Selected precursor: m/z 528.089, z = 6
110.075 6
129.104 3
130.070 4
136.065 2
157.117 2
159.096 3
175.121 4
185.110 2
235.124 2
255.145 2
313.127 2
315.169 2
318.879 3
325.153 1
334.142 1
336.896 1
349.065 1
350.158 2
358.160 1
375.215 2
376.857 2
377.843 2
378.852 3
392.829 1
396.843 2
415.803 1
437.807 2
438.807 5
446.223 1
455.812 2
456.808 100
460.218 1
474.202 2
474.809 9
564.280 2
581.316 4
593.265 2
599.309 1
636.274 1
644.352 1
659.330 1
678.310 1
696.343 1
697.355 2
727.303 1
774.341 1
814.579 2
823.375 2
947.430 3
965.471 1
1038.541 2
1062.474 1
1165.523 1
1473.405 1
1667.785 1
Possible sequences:
* NNTLTPEPHDVGSPWAIGSKDGGHDATHPR (low, 60%)
Neutral mass: 3162.490 Da
Assignments: 175.121: y1; 581.316: y5; 696.343: y6; 947.430: y9; 1062.474: y10; 823.375: b15++; 255.145: y2-NH3; 564.280: y5-NH3

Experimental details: Species: Corynebacterium glutamicum ATCC 13032. Digestion of the proteins employed trypsin. Which instrument? TripleTOF 6600.